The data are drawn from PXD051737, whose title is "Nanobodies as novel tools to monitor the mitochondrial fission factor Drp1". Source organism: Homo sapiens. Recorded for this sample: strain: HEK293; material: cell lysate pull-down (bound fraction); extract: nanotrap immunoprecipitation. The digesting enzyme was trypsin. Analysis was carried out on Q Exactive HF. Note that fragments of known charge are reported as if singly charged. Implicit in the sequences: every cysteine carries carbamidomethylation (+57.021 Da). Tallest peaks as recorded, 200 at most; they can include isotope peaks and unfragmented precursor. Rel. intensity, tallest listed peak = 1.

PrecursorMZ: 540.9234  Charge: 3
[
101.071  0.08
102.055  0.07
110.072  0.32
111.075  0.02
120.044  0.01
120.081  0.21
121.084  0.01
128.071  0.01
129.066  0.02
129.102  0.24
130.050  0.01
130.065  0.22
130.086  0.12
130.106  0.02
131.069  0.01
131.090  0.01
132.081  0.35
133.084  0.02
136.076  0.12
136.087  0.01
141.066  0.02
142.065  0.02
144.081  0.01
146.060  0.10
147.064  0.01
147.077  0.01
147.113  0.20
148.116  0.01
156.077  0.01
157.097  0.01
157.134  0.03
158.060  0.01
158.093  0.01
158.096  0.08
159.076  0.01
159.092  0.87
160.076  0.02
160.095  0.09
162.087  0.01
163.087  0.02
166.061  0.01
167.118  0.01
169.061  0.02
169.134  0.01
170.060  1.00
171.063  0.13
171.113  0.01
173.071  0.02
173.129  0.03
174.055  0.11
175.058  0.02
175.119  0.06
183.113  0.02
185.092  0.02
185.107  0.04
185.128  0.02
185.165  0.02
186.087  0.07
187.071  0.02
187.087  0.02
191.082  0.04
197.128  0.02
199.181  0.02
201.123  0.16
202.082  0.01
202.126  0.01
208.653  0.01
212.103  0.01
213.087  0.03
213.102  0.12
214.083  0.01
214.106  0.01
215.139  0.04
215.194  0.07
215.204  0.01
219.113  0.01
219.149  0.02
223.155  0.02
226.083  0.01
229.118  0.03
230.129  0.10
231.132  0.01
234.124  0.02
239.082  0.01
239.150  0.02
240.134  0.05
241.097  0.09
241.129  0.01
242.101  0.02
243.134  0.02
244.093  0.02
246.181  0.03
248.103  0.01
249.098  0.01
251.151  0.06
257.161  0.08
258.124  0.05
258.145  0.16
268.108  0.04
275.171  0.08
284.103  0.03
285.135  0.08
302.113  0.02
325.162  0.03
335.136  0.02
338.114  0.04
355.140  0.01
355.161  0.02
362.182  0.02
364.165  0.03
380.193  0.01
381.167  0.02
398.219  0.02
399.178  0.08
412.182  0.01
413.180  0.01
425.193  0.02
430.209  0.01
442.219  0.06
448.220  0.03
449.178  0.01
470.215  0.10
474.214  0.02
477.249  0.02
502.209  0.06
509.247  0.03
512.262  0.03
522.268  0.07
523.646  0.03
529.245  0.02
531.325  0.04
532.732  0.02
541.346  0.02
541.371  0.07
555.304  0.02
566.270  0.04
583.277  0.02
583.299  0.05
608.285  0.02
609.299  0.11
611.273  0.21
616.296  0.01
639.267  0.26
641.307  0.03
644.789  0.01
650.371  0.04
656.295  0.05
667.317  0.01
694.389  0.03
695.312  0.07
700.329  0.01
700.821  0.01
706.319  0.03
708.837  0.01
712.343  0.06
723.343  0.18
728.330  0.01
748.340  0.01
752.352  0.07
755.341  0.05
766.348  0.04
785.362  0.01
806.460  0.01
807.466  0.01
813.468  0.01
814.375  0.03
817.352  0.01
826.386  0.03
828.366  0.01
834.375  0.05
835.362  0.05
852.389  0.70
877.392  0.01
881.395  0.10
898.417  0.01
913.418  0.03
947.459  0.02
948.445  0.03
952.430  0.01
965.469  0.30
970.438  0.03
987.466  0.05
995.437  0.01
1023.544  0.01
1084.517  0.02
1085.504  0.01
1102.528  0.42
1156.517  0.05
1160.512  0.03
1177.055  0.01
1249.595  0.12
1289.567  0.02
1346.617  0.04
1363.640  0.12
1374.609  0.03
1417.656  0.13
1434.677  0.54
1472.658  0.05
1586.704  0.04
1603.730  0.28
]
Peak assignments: {"101.071": "Imm-Q", "102.055": "Imm-E", "110.072": "Imm-H", "111.075": "Imm-H isotope", "120.081": "Imm-F", "121.084": "Imm-F isotope", "129.102": "y1-H2O", "130.086": "y1-NH3", "131.090": "y1-NH3 isotope", "147.113": "y1", "148.116": "y1 isotope", "158.093": "int(AN-CO)", "159.092": "Imm-W", "160.095": "Imm-W isotope", "186.087": "int(AN)", "202.082": "int(NS)", "215.139": "int(LE-CO)", "223.155": "int(HL-CO)", "226.083": "int(EN-H2O)", "230.129": "a2", "231.132": "a2 isotope", "243.134": "int(LE)", "244.093": "int(EN)", "248.103": "int(GW[+3.9949])", "251.151": "int(HL)", "257.161": "y2-H2O", "258.124": "b2", "258.145": "y2-NH3", "275.171": "y2", "285.135": "int(FH)", "335.136": "int(SGW[+3.9949])", "355.140": "b3-NH3", "362.182": "int(HLE-H2O)", "380.193": "int(HLE)", "398.219": "int(FHL)", "399.178": "int(NFH)", "448.220": "y3-NH3", "449.178": "int(NSGW[+3.9949])", "470.215": "int(ANFH)", "502.209": "b4-NH3", "512.262": "int(NFHL)", "522.268": "y4", "609.299": "y5", "616.296": "y10-H2O 2+", "639.267": "b5-NH3", "656.295": "b5", "706.319": "y6-NH3", "708.837": "y12-H2O 2+", "723.343": "y6", "752.352": "b6-NH3", "834.375": "y7-H2O", "835.362": "y7-NH3", "852.389": "y7", "881.395": "b7-NH3", "898.417": "b7", "947.459": "y8-H2O", "948.445": "y8-NH3", "965.469": "y8", "995.437": "b8-NH3", "1084.517": "y9-H2O", "1085.504": "y9-NH3", "1102.528": "y9", "1156.517": "b10", "1249.595": "y10", "1363.640": "y11", "1417.656": "y12-NH3", "1434.677": "y12"}
Rank 1: WANFHLENSGW[+3.9949]QK
Posterior probability: 90%
Modified residues: oxidation to kynurenine on W11
Chemical formula: C74H101N21O21
Precursor error: +0.2 ppm
Bonds covered: 12 of 12
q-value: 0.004
Protein's organism: Homo sapiens
Order taken from the database: none